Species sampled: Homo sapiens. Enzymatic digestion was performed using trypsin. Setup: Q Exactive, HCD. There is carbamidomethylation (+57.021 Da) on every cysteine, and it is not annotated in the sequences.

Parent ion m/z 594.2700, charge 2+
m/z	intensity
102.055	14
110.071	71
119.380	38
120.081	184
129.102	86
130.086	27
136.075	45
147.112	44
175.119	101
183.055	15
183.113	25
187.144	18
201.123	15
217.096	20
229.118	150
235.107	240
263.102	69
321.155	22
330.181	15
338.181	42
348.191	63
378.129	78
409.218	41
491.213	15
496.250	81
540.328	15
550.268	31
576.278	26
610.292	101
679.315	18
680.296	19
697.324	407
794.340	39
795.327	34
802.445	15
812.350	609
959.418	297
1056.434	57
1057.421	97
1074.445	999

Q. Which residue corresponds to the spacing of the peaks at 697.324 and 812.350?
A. A residue mass of 115.027, that of aspartate (D), matches the observed gap of 115.026.

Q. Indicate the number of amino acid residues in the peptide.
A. The peptide has 10 residues.

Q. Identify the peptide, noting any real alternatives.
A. IN[+0.9840]FDSNSAYR [confident, 99%]

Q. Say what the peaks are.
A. y1+ +R 175.119 | y2+ +Y 338.181 | y3+ +A 409.218 | y4+ +S 496.250 | y5+ +N 610.292 | y6+ +S 697.324 | y7+ +D 812.350 | y8+ +F 959.418 | y9+ +N[+0.9840] 1074.445 | b2+ +IN[+0.9840] 229.118 | b4+ +FD 491.213 | y2-NH3+ 321.155 | y6-H2O+ 679.315 | y6-NH3+ 680.296 | y7-H2O+ 794.340 | y7-NH3+ 795.327 | y9-H2O+ 1056.434 | y9-NH3+ 1057.421 | a2+ 201.123 | a3+ 348.191 | int. AY 235.107 | int. N[+0.9840]F 263.102 | int. N[+0.9840]FD 378.129 | Imm-F 120.081 | Imm-Y 136.075

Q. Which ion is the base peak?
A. Peak at m/z 1074.445, assigned y9+: the last 9 residues (NFDSNSAYR), charge 1+.

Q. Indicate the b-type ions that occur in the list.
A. b2 and b4.

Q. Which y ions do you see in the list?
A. y1, y2, y3, y4, y5, y6, y7, y8 and y9.